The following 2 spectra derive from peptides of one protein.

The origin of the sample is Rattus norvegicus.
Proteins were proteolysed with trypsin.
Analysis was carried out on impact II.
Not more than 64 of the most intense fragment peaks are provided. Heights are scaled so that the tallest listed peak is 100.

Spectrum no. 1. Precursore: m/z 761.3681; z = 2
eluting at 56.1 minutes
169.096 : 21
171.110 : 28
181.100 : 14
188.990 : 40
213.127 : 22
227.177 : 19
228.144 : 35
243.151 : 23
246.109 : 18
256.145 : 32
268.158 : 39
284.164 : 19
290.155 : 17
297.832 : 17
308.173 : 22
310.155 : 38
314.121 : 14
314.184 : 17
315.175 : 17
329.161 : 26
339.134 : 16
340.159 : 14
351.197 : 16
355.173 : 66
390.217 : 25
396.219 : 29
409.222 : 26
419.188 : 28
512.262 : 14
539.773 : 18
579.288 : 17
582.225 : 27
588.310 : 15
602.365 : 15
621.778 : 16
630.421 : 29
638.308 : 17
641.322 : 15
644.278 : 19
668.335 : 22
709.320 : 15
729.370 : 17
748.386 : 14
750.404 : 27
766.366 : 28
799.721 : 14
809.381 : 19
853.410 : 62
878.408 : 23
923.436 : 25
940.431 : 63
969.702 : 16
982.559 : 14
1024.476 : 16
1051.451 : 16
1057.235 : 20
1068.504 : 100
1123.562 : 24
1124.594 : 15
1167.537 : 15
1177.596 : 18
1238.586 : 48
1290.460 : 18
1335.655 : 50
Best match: WPAVQSSALYEDR - 0.99
Fragment annotation:
169.096 : 21 (none)
171.110 : 28 (none)
181.100 : 14 (none)
188.990 : 40 (none)
213.127 : 22 (none)
227.177 : 19 (none)
228.144 : 35 (none)
243.151 : 23 (none)
246.109 : 18 (int SSA)
256.145 : 32 (a2)
268.158 : 39 (none)
284.164 : 19 (none)
290.155 : 17 (none)
297.832 : 17 (none)
308.173 : 22 (none)
310.155 : 38 (none)
314.121 : 14 (none)
314.184 : 17 (none)
315.175 : 17 (none)
329.161 : 26 (none)
339.134 : 16 (none)
340.159 : 14 (none)
351.197 : 16 (none)
355.173 : 66 (b3)
390.217 : 25 (none)
396.219 : 29 (none)
409.222 : 26 (none)
419.188 : 28 (y3)
512.262 : 14 (none)
539.773 : 18 (none)
579.288 : 17 (none)
582.225 : 27 (none)
588.310 : 15 (none)
602.365 : 15 (none)
621.778 : 16 (none)
630.421 : 29 (none)
638.308 : 17 (none)
641.322 : 15 (none)
644.278 : 19 (none)
668.335 : 22 (y12 2+)
709.320 : 15 (none)
729.370 : 17 (none)
748.386 : 14 (none)
750.404 : 27 (none)
766.366 : 28 (y6)
799.721 : 14 (none)
809.381 : 19 (b8-H2O)
853.410 : 62 (y7)
878.408 : 23 (none)
923.436 : 25 (none)
940.431 : 63 (y8)
969.702 : 16 (none)
982.559 : 14 (none)
1024.476 : 16 (none)
1051.451 : 16 (y9-NH3)
1057.235 : 20 (none)
1068.504 : 100 (y9)
1123.562 : 24 (none)
1124.594 : 15 (none)
1167.537 : 15 (none)
1177.596 : 18 (none)
1238.586 : 48 (y11)
1290.460 : 18 (none)
1335.655 : 50 (y12)

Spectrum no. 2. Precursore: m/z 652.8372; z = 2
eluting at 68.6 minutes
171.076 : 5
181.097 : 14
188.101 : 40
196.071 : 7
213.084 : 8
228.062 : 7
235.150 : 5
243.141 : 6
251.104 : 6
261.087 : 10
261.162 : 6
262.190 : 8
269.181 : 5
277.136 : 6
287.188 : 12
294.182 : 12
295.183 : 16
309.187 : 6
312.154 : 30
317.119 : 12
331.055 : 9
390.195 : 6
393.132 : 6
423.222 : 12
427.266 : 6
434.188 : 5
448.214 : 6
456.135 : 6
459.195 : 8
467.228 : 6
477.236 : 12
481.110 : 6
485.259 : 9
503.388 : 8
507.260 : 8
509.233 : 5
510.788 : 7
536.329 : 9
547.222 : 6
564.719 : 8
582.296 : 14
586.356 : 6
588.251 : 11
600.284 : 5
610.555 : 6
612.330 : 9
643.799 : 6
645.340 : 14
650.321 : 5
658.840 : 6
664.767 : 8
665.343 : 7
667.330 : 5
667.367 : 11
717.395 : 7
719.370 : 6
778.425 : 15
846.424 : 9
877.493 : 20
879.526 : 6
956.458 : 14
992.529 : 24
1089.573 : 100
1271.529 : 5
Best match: NTPDVLEIEFK - 0.99
Fragment annotation:
171.076 : 5 (none)
181.097 : 14 (none)
188.101 : 40 (a2)
196.071 : 7 (none)
213.084 : 8 (none)
228.062 : 7 (none)
235.150 : 5 (none)
243.141 : 6 (none)
251.104 : 6 (none)
261.087 : 10 (none)
261.162 : 6 (none)
262.190 : 8 (none)
269.181 : 5 (none)
277.136 : 6 (none)
287.188 : 12 (none)
294.182 : 12 (y2)
295.183 : 16 (none)
309.187 : 6 (none)
312.154 : 30 (int PDV)
317.119 : 12 (none)
331.055 : 9 (none)
390.195 : 6 (none)
393.132 : 6 (none)
423.222 : 12 (y3)
427.266 : 6 (none)
434.188 : 5 (none)
448.214 : 6 (none)
456.135 : 6 (none)
459.195 : 8 (none)
467.228 : 6 (none)
477.236 : 12 (none)
481.110 : 6 (none)
485.259 : 9 (int LEIE)
503.388 : 8 (none)
507.260 : 8 (none)
509.233 : 5 (b5-H2O)
510.788 : 7 (none)
536.329 : 9 (none)
547.222 : 6 (none)
564.719 : 8 (none)
582.296 : 14 (none)
586.356 : 6 (none)
588.251 : 11 (none)
600.284 : 5 (none)
610.555 : 6 (none)
612.330 : 9 (none)
643.799 : 6 (none)
645.340 : 14 (none)
650.321 : 5 (none)
658.840 : 6 (none)
664.767 : 8 (none)
665.343 : 7 (y5)
667.330 : 5 (none)
667.367 : 11 (none)
717.395 : 7 (none)
719.370 : 6 (none)
778.425 : 15 (y6)
846.424 : 9 (none)
877.493 : 20 (y7)
879.526 : 6 (none)
956.458 : 14 (none)
992.529 : 24 (y8)
1089.573 : 100 (y9)
1271.529 : 5 (none)

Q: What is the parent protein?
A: Argininosuccinate synthase (Ass1, P09034).

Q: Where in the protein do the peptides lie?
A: WPAVQSSALYEDR (74-86), NTPDVLEIEFK (218-228).

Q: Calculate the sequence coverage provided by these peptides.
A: 24 of the 412 residues, or 6%.